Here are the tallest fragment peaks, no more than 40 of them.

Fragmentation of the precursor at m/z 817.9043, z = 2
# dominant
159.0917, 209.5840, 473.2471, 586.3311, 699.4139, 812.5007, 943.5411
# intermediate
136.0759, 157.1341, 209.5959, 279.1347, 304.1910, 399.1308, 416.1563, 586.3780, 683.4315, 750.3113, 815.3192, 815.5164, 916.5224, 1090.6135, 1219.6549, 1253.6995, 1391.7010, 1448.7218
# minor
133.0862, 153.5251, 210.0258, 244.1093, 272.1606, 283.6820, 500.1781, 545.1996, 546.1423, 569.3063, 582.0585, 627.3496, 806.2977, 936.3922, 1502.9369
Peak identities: y5 = 473.25, y6 = 586.33, y7 = 699.41, y8 = 812.50, y9 = 943.54, y10 = 1090.61, y11 = 1219.65, y13 = 1391.70, y14 = 1448.72, b2 = 244.11, b4 = 416.16, b5 = 545.20, b8 = 936.39, y6-NH3 = 569.31, Imm-W = 159.09
Peptide candidates:
1. WGGDEFMLILPGSGR (0.99)
PTMs: none; Theoretical neutral mass: 1633.7923 Da; Precursor error: +1.1 ppm; Matched intensity: 68%; Bond coverage: 9 of 14; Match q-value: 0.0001; Measured neutral mass: 1633.794 Da; Stretches of unproven order: G3-D4, P11-R15

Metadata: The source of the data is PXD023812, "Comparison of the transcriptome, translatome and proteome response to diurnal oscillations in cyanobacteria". Organism of origin: Synechocystis sp. PCC 6803 substr. GT-I. The sample: strain: PCC 6803 substrain GT-I; material: cells; medium: BG-11; setting: turbidostat photobioreactor, artificial day-night light regime, 7% CO2. Peptides were generated by digestion with trypsin. Data were collected with HCD fragmentation on Q Exactive HF.